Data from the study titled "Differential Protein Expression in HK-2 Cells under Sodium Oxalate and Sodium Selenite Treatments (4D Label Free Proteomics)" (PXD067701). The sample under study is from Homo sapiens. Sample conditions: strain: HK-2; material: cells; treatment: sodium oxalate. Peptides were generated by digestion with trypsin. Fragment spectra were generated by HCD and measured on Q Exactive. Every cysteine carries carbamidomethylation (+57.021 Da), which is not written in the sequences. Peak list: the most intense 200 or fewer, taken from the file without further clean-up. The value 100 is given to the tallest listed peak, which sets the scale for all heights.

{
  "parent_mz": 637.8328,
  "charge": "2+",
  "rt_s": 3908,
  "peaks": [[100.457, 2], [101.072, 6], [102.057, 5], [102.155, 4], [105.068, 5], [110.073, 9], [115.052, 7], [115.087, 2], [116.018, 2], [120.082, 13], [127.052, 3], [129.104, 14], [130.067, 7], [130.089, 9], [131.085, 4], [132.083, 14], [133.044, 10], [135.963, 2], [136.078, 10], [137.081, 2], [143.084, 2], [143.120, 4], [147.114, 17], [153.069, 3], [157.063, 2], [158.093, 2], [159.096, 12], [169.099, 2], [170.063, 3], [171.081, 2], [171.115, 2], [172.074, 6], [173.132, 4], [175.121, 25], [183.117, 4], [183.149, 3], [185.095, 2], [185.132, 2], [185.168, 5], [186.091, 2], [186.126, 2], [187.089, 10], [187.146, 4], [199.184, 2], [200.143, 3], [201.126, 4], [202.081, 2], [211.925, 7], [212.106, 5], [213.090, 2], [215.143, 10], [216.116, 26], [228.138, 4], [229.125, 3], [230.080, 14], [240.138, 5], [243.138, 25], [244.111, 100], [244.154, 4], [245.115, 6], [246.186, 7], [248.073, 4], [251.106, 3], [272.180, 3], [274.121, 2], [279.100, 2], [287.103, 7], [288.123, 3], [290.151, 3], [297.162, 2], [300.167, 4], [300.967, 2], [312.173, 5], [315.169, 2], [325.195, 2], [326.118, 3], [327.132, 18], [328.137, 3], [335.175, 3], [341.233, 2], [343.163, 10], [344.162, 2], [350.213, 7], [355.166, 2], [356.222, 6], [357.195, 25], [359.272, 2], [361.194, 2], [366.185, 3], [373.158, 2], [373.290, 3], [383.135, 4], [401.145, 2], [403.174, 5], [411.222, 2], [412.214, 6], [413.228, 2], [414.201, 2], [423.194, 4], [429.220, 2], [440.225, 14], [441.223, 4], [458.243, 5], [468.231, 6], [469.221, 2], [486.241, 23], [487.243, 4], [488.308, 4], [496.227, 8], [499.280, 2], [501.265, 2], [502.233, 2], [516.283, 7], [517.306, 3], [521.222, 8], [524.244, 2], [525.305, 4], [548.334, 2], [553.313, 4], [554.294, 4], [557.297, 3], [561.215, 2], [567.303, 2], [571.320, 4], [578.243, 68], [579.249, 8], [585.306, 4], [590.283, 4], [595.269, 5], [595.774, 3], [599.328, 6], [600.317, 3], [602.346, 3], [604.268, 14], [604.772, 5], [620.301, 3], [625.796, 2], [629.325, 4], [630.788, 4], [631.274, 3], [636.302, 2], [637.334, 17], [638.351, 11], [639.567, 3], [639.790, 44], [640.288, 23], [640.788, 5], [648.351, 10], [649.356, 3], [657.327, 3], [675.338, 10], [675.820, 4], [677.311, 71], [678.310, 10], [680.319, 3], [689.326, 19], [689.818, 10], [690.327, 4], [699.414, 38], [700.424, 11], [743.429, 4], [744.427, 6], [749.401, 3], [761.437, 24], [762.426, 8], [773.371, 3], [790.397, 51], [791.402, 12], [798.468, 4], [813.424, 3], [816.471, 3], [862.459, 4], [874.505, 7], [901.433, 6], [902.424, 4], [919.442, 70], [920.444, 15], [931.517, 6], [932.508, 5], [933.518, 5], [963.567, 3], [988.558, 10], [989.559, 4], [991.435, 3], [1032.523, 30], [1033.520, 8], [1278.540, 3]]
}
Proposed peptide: GGGDGGILCEIVK 90%
Modified residues: only the fixed ones; Elemental formula: C53H91N15O19S; Matched intensity: 12%; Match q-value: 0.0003; From protein: Spermine synthase (SMS, P52788); Protein's organism: Homo sapiens; Neutral mass: 1273.651 Da; Specificity: one end was not made by the enzyme
Ion assignments: 147.11 (y1+); 246.19 (y2+); 359.27 (y3+); 488.31 (y4+); 648.35 (y5+); 761.44 (y6+); 874.51 (y7+); 931.52 (y8+); 988.56 (y9+); 115.05 (b2+); 172.07 (b3+); 287.10 (b4+); 401.15 (b6+); 129.10 (y1-H2O+); 130.09 (y1-NH3+); 743.43 (y6-H2O+); 600.32 (y12-H2O++); 326.12 (b5-H2O+); 383.14 (b6-H2O+); 496.23 (b7-H2O+); 629.33 (precursor-NH3++); 102.06 (imm. E); 133.04 (imm. C(cam)); 649.36 (y5+ M+1); 989.56 (y9+ M+1)